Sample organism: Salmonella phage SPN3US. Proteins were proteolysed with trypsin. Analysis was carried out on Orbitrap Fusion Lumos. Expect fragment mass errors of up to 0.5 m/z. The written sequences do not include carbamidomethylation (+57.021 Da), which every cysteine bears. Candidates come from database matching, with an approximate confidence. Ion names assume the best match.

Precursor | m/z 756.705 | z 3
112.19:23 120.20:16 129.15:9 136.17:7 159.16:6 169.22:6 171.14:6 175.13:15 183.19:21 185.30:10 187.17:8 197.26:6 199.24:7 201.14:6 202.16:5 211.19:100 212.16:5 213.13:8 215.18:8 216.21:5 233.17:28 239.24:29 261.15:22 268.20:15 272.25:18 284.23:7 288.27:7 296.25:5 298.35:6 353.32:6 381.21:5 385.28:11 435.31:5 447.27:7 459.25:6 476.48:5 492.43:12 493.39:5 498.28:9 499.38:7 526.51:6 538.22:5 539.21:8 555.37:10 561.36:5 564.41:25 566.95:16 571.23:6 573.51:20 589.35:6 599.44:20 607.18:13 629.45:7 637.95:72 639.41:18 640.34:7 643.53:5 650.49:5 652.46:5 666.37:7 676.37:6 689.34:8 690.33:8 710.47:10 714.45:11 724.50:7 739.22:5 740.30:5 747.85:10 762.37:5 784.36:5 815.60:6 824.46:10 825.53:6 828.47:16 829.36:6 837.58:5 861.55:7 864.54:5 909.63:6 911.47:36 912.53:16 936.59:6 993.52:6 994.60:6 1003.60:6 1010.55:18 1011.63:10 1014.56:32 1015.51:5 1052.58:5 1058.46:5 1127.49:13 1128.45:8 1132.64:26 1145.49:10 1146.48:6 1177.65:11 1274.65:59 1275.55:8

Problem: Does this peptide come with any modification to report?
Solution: Yes. Modification list: acetylation on the N-terminus.

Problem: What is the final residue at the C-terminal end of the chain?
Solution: Arginine, i.e. R.

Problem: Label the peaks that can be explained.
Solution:
175.13 → y1
288.27 → y2
435.31 → y3
492.43 → y4
639.41 → y5
710.47 → y6
824.46 → y7
911.47 → y8
1010.55 → y9
538.22 → b5
666.37 → b6
1058.46 → b9
1145.49 → b10
573.51 → b10++
815.60 → b15++
993.52 → y9-NH3
213.13 → b2-H2O
1127.49 → b10-H2O
564.41 → b10-H2O++
120.20 → imm. F
136.17 → imm. Y
493.39 → y4 isotope
640.34 → y5 isotope
825.53 → y7 isotope
912.53 → y8 isotope
1011.63 → y9 isotope
1128.45 → b10-H2O isotope
1146.48 → b10 isotope

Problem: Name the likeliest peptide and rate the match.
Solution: [Acetyl]-STLGHQYDNSLVSNAFGFLR
Estimated probability: 99%

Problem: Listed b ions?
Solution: b5, b6, b9, b10 and b15.